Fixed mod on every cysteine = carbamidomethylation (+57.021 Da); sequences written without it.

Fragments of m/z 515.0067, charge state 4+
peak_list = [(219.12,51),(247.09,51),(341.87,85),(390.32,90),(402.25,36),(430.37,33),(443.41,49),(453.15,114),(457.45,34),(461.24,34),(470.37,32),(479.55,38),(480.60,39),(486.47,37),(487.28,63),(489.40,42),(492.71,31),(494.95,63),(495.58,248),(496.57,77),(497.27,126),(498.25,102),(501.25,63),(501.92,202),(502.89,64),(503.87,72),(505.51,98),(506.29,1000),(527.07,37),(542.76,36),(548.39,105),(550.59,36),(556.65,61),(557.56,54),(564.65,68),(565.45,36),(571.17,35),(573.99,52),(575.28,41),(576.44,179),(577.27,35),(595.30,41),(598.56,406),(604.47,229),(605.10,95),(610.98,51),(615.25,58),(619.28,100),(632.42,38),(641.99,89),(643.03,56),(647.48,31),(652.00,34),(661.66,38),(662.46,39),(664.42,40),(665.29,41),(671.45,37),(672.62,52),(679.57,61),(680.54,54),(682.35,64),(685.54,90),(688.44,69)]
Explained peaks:
mz,ion
390.32,y3
682.35,y5
341.87,y5 2+
576.44,y9 2+
641.99,y10 2+
685.54,y11 2+
495.58,y12 3+
604.47,y15 3+
247.09,b2
461.24,b4
598.56,y15-H2O 3+
Matches:
* DMTLLNSMDKILYESQR (confident, 99%)
Mods: none; Calculated mass: 2055.9969 Da; Mass error: +0.4 ppm; Intensity explained: 28%; Bond coverage: 8 of 16

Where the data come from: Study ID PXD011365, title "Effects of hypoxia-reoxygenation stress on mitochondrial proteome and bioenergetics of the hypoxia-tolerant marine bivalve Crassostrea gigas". Species of origin: Magallana gigas. Experimental condition: material: gill mitochondria; extract: phosphoprotein-enriched mitochondrial proteins. Protease: trypsin. Fragment masses are of low resolution, good to about 0.5 m/z.